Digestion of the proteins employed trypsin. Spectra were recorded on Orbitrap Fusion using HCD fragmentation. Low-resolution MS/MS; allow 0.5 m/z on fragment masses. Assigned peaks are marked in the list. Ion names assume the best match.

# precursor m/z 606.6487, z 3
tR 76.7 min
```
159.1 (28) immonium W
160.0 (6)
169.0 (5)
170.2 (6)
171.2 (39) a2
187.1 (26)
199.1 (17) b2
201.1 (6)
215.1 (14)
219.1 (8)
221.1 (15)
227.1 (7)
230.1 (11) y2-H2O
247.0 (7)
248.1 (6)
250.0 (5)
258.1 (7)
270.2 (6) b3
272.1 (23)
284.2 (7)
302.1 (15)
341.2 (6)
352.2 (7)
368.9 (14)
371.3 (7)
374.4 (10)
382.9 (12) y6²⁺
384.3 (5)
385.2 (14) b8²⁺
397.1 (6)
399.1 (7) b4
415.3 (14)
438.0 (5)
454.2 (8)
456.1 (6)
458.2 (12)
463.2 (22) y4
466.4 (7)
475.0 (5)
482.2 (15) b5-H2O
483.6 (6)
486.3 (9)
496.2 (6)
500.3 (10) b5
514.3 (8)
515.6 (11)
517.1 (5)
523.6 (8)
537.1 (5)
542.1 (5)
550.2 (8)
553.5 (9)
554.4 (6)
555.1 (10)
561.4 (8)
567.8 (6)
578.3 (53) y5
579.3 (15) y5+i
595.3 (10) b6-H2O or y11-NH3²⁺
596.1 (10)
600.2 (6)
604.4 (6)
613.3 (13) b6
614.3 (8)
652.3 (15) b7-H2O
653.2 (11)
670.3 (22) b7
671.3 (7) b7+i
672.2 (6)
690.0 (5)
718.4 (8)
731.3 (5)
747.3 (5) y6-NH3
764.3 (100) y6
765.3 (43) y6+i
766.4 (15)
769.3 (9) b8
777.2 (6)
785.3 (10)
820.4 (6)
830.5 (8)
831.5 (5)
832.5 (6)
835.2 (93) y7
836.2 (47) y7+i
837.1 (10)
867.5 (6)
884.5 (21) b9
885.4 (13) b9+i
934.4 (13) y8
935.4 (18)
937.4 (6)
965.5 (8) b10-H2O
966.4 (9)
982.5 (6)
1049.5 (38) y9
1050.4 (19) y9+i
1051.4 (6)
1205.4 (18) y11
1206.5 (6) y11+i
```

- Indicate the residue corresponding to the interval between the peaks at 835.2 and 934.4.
  The interval measures 99.2 and matches valine (V), residue mass 99.1.

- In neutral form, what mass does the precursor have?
  Result 1816.924 Da; calc: (m/z − 1.00728) × 3.

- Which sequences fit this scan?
  * VVAETIGVDVAWDNTTK (0.99)

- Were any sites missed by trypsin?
  No missed cleavages.

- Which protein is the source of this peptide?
  Copper amine oxidase domain protein (HMPREF0389_01546, D6GTV7), residues 579 to 595.